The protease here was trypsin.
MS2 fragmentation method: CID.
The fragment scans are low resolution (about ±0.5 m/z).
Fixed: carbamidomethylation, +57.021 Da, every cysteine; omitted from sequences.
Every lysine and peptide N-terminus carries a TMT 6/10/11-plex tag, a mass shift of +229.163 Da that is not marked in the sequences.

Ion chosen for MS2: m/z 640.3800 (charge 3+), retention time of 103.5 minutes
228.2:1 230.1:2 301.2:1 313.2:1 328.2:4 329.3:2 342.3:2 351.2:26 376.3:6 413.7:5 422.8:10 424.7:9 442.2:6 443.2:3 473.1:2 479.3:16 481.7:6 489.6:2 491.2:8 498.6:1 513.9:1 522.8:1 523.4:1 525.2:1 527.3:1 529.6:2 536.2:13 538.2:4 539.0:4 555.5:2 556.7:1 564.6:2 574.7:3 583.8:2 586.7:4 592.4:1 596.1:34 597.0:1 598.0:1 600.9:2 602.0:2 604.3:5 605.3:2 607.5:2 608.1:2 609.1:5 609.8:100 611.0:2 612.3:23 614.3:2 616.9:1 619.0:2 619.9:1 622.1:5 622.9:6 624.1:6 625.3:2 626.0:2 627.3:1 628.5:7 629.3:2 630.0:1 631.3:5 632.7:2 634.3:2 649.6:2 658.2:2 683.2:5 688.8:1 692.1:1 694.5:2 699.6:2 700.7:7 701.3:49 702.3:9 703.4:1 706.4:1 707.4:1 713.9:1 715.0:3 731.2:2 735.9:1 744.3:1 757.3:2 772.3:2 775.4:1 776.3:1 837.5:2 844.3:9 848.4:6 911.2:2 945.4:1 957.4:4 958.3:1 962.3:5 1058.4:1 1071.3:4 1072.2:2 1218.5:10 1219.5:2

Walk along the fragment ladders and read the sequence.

Precursor m/z 640.3800, charge 3+, neutral mass 1918.118 Da.

The y ladder begins at 19.018 (water plus a proton) and is read from the C-terminus:
y1 376.3: +357.3 = K(+229.16)
y2 491.2: +114.9 = D
y3 604.3: +113.1 = L/I
y4 701.3: +97.0 = P
y5 848.4: +147.1 = F
Interval from the last y ion to the full peptide (MH+): 1070.7 = an open gap

b ions, from the N-terminus, starting at a proton (1.007):
b 731.2: +730.2 = an open gap
b 844.3: +113.1 = L/I
b 957.4: +113.1 = L/I
b 1218.5: +261.1 = a gap that may be C(+57.02) + T, or F + N, or M(+15.99) + N (this step gives no order)

b 957.4 plus y 848.4 differs from the neutral mass plus two protons by 114.3 = N

From these steps alone: [730.2]LLNFPLDK. L = Leu or Ile.

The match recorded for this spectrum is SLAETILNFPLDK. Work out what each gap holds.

730.2: (tmt)-SLAET, 730.406 by calculation
Whole peptide: calculated 1918.118 Da, measured 1918.118.

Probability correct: 99%
Interpreted peaks: 351.2 -> y4^2 | 376.3 -> y1 | 413.7 -> b6-18^2 | 422.8 -> b6^2 | 424.7 -> y5^2 | 479.3 -> b7^2 | 481.7 -> y6^2 | 491.2 -> y2 | 536.2 -> b8^2 | 538.2 -> y7^2 | 604.3 -> y3 | 605.3 -> y3 13C | 609.8 -> b9^2 | 612.3 -> b4-18 | 683.2 -> y4-18 | 701.3 -> y4 | 702.3 -> y4 13C | 715.0 -> b11^2 | 731.2 -> b5 | 772.3 -> b12^2 | 844.3 -> b6 | 848.4 -> y5 | 957.4 -> b7 | 958.3 -> b7 13C | 1218.5 -> b9 | 1219.5 -> b9 13C